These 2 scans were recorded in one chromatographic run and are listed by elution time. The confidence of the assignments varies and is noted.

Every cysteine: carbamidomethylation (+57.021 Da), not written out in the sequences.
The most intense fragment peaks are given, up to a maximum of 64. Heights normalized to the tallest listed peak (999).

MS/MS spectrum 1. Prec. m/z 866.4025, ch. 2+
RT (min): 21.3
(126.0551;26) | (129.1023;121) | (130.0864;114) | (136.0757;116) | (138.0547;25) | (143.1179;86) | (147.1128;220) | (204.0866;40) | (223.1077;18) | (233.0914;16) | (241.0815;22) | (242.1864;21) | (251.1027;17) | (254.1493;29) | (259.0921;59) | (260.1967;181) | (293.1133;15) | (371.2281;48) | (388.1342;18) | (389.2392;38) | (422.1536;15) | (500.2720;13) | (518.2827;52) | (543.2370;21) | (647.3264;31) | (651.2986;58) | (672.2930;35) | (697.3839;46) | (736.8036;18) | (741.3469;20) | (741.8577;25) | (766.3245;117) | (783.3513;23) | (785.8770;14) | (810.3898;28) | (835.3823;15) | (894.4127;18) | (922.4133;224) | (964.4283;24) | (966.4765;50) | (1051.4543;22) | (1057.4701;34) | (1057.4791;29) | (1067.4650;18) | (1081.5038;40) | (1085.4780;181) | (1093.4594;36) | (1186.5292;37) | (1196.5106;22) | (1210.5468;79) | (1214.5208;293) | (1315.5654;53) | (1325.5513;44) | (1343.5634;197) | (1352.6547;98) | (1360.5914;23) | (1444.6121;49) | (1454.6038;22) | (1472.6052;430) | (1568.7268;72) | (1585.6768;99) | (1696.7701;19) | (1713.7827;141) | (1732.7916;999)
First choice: YSEKEDK[Acetyl]YEEEIK
Confidence: 70%
Other possibilities: YSEK[Acetyl]EDKYEEEIK (10%)
The peaks do not settle the modification site.
Peak assignments, assuming the first: b11 1472.6052; b9 1214.5208; b7 922.4133; y1 147.1128; b10 1343.5634; b8 1085.4780; y2 260.1967; y1-H2O 129.1023; immonium Y 136.0757; y1-NH3 130.0864; b12 1585.6768; y10 1352.6547; immonium K(ac) 143.1179; y12 1568.7268; internal EE 259.0921; a10 1315.5654; y4 518.2827; a11 1444.6121; y3-H2O 371.2281; b10-H2O 1325.5513; y3 389.2392; a9 1186.5292; b10 2+ 672.2930; y5 647.3264; a8 1057.4791; y6 810.3898; internal EE-H2O 241.0815; b11-H2O 1454.6038; b9-H2O 1196.5106; y2-H2O 242.1864; b8 2+ 543.2370; y11 2+ 741.3469; internal EEE 388.1342; b11 2+ 736.8036; a2 223.1077; b8-H2O 1067.4650; b2 251.1027; b2-H2O 233.0914; internal YE 293.1133; internal YEE 422.1536; y4-H2O 500.2720

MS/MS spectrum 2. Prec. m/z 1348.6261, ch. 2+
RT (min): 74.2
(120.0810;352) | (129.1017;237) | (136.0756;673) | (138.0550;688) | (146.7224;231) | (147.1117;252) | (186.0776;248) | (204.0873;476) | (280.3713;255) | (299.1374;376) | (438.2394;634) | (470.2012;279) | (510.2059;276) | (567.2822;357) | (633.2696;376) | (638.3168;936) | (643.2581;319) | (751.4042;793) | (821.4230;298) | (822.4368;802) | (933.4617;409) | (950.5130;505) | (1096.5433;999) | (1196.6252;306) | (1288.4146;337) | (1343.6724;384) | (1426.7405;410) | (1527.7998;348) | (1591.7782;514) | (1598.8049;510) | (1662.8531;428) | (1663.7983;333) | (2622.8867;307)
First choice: YYGGGYGSTQATFM[Oxidation]VFQALAQ[Deamidated]YQK
Confidence: 85%
Modifications: oxidation on M14 and deamidation on Q21
Matched intensity: 59%
Order taken from the database: Y1-A11, T12-F13, V15-F16, Y22-Q23
Peak assignments: y5 638.3168; y7 822.4368; y6 751.4042; immonium Y 136.0756; y3 438.2394; y13 1591.7782; y8 950.5130; y12-CH4SO 1426.7405; y8-NH3 933.4617; y11 1343.6724; a2 299.1374; y4 567.2822; immonium F 120.0810; y13-CH4SO 1527.7998; b6-H2O 643.2581; y10 1196.6252; y1 147.1117; y1-H2O 129.1017

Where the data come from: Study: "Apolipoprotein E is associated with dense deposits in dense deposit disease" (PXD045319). The biological material was derived from Homo sapiens. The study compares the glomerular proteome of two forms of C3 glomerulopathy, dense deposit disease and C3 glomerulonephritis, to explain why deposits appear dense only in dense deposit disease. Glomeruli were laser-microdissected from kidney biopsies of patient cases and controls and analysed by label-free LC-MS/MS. FFPE kidney sections; glomeruli laser-microdissected, heat-extracted in Tris/zwittergent, reduced (TCEP), alkylated, trypsin/LysC digested; nanoLC C18 80-min gradient, DDA on Orbitrap Exploris 480 or Q Exactive HF. Sample details: material: laser-microdissected glomeruli (FFPE kidney biopsy). Digest: trypsin.